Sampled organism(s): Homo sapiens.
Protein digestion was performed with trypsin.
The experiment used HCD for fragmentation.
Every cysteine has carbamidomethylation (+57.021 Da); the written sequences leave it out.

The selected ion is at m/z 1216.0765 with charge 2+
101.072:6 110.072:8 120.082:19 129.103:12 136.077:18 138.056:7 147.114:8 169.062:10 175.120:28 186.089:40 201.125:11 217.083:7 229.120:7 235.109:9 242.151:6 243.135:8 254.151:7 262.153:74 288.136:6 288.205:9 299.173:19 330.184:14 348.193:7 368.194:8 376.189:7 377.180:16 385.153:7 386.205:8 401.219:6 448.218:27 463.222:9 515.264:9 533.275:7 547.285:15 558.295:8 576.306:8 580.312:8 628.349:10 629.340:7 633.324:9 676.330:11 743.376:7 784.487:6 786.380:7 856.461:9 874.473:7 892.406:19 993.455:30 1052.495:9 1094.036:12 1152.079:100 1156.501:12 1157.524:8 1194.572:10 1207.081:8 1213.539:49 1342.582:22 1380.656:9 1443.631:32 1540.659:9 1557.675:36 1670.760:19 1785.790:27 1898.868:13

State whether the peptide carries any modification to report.
No, none to report.

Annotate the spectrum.
101.072 (Imm-Q), 120.082 (Imm-F), 136.077 (Imm-Y), 169.062 (b2-17), 175.120 (y1), 186.089 (b2), 201.125 (int LS), 217.083 (int SE), 229.120 (int LD), 235.109 (int SF), 242.151 (int QL), 262.153 (y2), 299.173 (b3), 330.184 (int LSF-18), 348.193 (int LSF), 368.194 (b4-18), 376.189 (int FLD), 377.180 (y3), 386.205 (b4), 448.218 (y4), 463.222 (int SFLD), 515.264 (b5-18), 533.275 (b5), 547.285 (y5), 628.349 (b6-18), 676.330 (y6), 743.376 (b7-18), 856.461 (b8-18), 874.473 (b8), 892.406 (y8), 993.455 (y9), 1213.539 (y11), 1342.582 (y12), 1443.631 (y13), 1540.659 (y14-17), 1557.675 (y14), 1670.760 (y15), 1785.790 (y16), 1898.868 (y17)

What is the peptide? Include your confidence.
* GQLSFLDLNTEGYTSEEVADSR 99%

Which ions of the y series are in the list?
y1, y2, y3, y4, y5, y6, y8, y9, y11, y12, y13, y14, y15, y16 and y17.

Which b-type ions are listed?
b2, b3, b4, b5 and b8.